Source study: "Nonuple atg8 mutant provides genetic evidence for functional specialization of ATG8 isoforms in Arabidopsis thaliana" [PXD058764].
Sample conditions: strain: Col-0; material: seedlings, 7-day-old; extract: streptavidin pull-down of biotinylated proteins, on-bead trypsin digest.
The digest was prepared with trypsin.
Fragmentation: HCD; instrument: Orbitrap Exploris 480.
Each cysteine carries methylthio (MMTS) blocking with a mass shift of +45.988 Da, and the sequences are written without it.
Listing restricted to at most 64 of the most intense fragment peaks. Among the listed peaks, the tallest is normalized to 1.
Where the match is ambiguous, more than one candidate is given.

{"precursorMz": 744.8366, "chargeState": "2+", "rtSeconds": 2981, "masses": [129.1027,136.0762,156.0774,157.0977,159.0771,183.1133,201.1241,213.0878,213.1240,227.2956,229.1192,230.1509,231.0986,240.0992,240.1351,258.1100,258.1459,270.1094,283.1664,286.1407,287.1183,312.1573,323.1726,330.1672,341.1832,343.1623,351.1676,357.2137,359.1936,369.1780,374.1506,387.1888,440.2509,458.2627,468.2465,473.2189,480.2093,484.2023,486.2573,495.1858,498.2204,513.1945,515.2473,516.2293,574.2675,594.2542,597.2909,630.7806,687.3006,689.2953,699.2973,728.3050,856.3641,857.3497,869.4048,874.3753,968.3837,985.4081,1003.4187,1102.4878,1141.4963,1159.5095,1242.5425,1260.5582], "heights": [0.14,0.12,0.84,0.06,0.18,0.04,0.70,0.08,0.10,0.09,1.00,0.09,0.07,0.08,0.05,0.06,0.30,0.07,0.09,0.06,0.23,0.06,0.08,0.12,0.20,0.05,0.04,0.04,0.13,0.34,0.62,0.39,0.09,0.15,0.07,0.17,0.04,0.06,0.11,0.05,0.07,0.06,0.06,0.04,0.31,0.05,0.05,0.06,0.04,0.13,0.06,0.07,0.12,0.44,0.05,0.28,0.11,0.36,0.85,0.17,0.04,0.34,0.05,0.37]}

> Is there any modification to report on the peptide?
No, none.

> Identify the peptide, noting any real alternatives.
VETGVEQGDTVSMH [0.99]

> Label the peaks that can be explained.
{"129.1027": "internal GV-CO", "156.0774": "y1", "157.0977": "internal GV", "159.0771": "internal TG", "201.1241": "a2", "213.0878": "internal ET-H2O", "229.1192": "b2", "231.0986": "internal ET", "240.0992": "internal EQ-H2O", "240.1351": "internal TGV-H2O", "258.1100": "internal EQ", "258.1459": "internal TGV", "286.1407": "internal GVE", "287.1183": "y2", "312.1573": "b3-H2O", "330.1672": "b3", "359.1936": "a4", "369.1780": "b4-H2O", "374.1506": "y3", "387.1888": "b4", "458.2627": "a5", "468.2465": "b5-H2O", "473.2189": "y4", "486.2573": "b5", "574.2675": "y5", "597.2909": "b6-H2O", "630.7806": "y12(2+)", "689.2953": "y6", "728.3050": "y7-H2O", "856.3641": "y8-H2O", "857.3497": "y8-NH3", "874.3753": "y8", "985.4081": "y9-H2O", "1003.4187": "y9", "1102.4878": "y10", "1141.4963": "y11-H2O", "1159.5095": "y11", "1242.5425": "y12-H2O", "1260.5582": "y12"}

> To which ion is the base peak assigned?
At m/z 229.1192: b2, corresponding to the first 2 residues (VE), charge 1+.